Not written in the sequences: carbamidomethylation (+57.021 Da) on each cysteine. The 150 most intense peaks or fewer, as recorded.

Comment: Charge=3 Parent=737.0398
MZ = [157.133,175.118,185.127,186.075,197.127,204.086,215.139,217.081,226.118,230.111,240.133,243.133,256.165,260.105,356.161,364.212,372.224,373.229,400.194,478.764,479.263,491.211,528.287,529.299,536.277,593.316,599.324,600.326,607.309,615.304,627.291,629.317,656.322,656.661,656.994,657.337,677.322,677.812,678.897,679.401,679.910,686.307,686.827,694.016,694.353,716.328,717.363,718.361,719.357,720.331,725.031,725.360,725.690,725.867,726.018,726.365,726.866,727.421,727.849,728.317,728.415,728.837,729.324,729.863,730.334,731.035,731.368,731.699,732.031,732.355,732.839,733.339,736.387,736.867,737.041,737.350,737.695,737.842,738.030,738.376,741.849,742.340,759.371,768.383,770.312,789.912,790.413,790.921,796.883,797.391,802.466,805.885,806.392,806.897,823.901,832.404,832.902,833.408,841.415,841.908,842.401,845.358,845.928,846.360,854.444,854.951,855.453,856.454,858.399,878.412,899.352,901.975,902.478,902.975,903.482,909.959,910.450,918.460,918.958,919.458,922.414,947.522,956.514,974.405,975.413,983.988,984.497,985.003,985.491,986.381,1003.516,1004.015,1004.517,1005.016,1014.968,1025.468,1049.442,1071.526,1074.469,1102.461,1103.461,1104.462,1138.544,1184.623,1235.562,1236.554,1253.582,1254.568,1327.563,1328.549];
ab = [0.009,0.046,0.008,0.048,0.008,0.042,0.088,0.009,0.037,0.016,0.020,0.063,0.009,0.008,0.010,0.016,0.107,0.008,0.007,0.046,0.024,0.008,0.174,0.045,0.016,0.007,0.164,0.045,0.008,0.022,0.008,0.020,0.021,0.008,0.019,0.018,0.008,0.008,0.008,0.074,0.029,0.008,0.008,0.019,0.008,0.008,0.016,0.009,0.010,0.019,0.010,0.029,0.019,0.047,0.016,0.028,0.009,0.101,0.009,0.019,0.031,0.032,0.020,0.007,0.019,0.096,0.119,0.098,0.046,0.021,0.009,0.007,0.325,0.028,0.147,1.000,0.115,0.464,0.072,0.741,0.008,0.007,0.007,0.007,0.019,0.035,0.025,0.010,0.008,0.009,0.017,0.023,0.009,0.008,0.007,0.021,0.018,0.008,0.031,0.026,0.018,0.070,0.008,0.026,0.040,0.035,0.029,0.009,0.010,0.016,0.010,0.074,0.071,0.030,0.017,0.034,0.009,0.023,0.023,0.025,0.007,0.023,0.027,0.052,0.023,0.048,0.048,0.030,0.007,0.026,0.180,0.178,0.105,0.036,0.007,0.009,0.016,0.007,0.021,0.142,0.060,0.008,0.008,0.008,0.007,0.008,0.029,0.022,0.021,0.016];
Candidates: {"ELMQEKHELDTQKAPNAAR": "99%"}
Elemental formula: C92H153N29O32S
Calculated mass: 2208.0957 Da
Mass error: +0.8 ppm
Share of listed intensity explained: 27%
Bonds covered: 15 of 18
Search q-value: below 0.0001
Precursor neutral mass: 2208.098 Da
Stretches of unproven order: P15-A18
Annotated peaks:
* 175.118 = y1
* 215.139 = a2
* 217.081 = DT internal
* 230.111 = TQ internal
* 243.133 = b2
* 260.105 = MQ internal
* 356.161 = b3-H2O
* 364.212 = y7++
* 478.764 = y9++
* 479.263 = y9++ 13C
* 528.287 = y5
* 536.277 = y10++
* 599.324 = y6
* 600.326 = y6 13C
* 627.291 = b10++
* 656.322 = y17+++
* 656.661 = y17+++ 13C
* 657.337 = y12++
* 677.812 = b11++
* 694.016 = y18+++
* 694.353 = y18+++ 13C
* 717.363 = y13-NH3++
* 725.867 = y13++
* 726.365 = y13++ 13C
* 726.866 = y13++ 13C2
* 727.421 = y7
* 731.035 = precursor-H2O+++
* 731.368 = a6
* 732.839 = b12-H2O++
* 733.339 = b12-H2O++ 13C
* 741.849 = b12++
* 742.340 = b6-NH3
* 759.371 = b6
* 789.912 = y14++
* 790.413 = y14++ 13C
* 790.921 = y14++ 13C2
* 796.883 = b13-H2O++
* 797.391 = b13-NH3++
* 805.885 = b13++
* 806.392 = b13++ 13C
* 806.897 = b13++ 13C2
* 832.404 = b14-H2O++
* 832.902 = b14-H2O++ 13C
* 833.408 = b14-H2O++ 13C2
* 841.415 = b14++
* 845.928 = y15-NH3++
* 854.444 = y15++
* 854.951 = y15++ 13C
* 855.453 = y15++ 13C2
* 878.412 = b7-H2O
* 909.959 = y16-NH3++
* 918.460 = y16++
* 918.958 = y16++ 13C
* 919.458 = y16++ 13C2
* 956.514 = y9
* 983.988 = y17++
* 984.497 = y17++ 13C
* 985.003 = y17++ 13C2
* 1025.468 = b8
* 1071.526 = y10
* 1138.544 = b9
* 1184.623 = y11
* 1235.562 = b10-H2O
* 1236.554 = b10-NH3
* 1253.582 = b10

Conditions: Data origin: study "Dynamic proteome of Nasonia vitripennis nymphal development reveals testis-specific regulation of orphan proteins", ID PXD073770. The sample derives from Nasonia vitripennis. Digestion of the proteins employed trypsin. MS instrument: Q Exactive HF.